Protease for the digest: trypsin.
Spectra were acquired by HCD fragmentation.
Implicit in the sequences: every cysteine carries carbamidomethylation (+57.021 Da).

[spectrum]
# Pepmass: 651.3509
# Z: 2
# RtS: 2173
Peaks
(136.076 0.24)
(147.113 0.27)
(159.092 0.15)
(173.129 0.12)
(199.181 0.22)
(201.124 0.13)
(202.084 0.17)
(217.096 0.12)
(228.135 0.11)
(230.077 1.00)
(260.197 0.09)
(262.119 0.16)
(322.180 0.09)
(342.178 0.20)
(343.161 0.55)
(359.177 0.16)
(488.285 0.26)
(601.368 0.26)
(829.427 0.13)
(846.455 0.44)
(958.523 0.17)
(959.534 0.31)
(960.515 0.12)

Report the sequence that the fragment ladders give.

Converting the precursor at m/z 651.3509 (2+) to neutral mass gives 1300.687 Da.

From the C-terminus, the y series, with water plus one proton (19.018) as its origin:
y1 147.113: +128.095 = K
y2 260.197: +113.084 = L/I
y4 488.285: +228.088 = maybe M + P, or N + N; order not shown
y5 601.368: +113.083 = L/I
y7 846.455: +245.087 = maybe M + N; order not shown
y8 959.534: +113.079 = L/I
Spacing between the final y ion and MH+: 342.16 = maybe R + W; order not shown

Reading the b ions from the N-terminus, with a proton (1.007) as the start:
b2 230.077: +229.070 = maybe D + N; order not shown
b3 343.161: +113.084 = L/I

So far the sequence reads (229.070 Da)LL(245.087 Da)L(228.088 Da)LK, with masses in place of the unread parts. I and L are not distinguished.

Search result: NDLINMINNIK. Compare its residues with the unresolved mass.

ND weighs 229.070, for the gap of 229.070.
NM weighs 245.083, for the gap of 245.087.
NN weighs 228.086, for the gap of 228.088.
Its calculated mass is 1300.681 Da, and the precursor gives 1300.687.

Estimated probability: 0.99
Ions assigned: 230.077 = b2; 343.161 = b3; 846.455 = y7; 959.534 = y8; 147.113 = y1; 601.368 = y5; 488.285 = y4; 342.178 = internal-INN; 202.084 = a2; 359.177 = internal-INM; 829.427 = y7-NH3; 228.135 = internal-IN; 260.197 = y2